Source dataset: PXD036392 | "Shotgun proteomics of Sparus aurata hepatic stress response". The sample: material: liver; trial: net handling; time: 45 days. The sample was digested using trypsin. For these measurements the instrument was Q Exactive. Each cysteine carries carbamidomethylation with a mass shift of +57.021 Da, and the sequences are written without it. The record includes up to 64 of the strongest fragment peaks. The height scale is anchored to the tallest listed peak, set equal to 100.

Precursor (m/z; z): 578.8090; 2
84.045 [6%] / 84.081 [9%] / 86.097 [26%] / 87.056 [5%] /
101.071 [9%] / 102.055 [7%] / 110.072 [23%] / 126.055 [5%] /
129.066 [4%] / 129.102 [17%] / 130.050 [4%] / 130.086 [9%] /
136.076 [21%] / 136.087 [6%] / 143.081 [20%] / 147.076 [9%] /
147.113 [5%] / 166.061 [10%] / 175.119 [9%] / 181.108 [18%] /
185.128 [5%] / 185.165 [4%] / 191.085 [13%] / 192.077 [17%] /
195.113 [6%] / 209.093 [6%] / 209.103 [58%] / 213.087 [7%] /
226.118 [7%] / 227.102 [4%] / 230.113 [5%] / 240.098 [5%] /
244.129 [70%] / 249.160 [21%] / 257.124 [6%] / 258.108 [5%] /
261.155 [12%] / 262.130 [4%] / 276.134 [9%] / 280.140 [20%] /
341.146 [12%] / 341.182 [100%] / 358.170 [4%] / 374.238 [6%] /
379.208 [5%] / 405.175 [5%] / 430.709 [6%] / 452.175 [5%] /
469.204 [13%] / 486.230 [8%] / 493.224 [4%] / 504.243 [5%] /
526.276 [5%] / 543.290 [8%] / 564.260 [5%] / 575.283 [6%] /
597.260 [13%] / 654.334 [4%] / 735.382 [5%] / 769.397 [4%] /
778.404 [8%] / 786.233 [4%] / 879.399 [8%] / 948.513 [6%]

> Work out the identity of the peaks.
y_1 147.113, y_2 261.155, y_3 374.238, y_6 778.404, y_8 948.513, y_9(2+) 543.290, b_2 209.103, b_3 280.140, b_4 379.208, b_5 526.276, b_6 654.334, y_1-H2O 129.102, y_1-NH3 130.086, y_2-NH3 244.129, b_3-H2O 262.130, a_2 181.108, internal FQE 405.175, internal VFQE 504.243, imm. E-H2O 84.045, imm. K-NH3 84.081, imm. L/I 86.097, imm. N 87.056, imm. Q 101.071, imm. E 102.055, imm. H 110.072

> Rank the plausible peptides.
AHAVFQEINK
Match confidence: 99%